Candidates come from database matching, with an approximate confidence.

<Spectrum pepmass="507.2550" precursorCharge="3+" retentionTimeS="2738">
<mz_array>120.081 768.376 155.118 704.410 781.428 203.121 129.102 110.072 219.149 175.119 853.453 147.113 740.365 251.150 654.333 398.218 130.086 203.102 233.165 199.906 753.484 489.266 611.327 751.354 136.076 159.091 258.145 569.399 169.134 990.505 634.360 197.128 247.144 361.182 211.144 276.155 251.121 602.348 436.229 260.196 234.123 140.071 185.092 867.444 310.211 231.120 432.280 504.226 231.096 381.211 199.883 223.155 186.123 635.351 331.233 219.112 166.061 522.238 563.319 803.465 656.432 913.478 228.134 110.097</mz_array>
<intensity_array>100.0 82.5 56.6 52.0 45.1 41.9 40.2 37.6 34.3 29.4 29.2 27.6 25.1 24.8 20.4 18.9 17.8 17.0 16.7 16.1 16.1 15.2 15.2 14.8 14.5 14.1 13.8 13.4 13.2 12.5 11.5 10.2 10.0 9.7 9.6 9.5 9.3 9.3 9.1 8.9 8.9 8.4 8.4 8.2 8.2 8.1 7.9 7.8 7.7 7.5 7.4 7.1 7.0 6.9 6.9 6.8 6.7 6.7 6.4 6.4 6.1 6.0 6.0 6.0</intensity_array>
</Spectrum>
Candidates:
1) TELDAHLEHLADR (99%)
PTMs: none
Precursor error: +0.3 ppm
Matched intensity: 16%
From protein: Endophilin-B1 isoform X1 (LOC551100, A0A7M7GJR5)
Position in protein: 33-45
Taxon: Apis mellifera
Observed mass: 1518.743 Da
Residues the ladder does not order: T1-E2, L3-A5, H9-L10, A11-D12
Interpreted peaks: 110.072 (immonium H); 175.119 (y1); 203.102 (a2); 231.096 (b2); 361.182 (y3); 611.327 (y5); 740.365 (y6); 853.453 (y7); 990.505 (y8)

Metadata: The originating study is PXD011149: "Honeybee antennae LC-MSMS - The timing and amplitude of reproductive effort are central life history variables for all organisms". Taxon: Apis mellifera. The study asks why honey bees selected for royal jelly production raise far more queens, focusing on sensory differences in nurse bees. Antennal proteomes of nurse bees from unselected Italian bees and royal jelly bees (3 colonies each) were compared by label-free quantification. The peptides come from proteins digested with trypsin. Analysis was carried out on Q Exactive.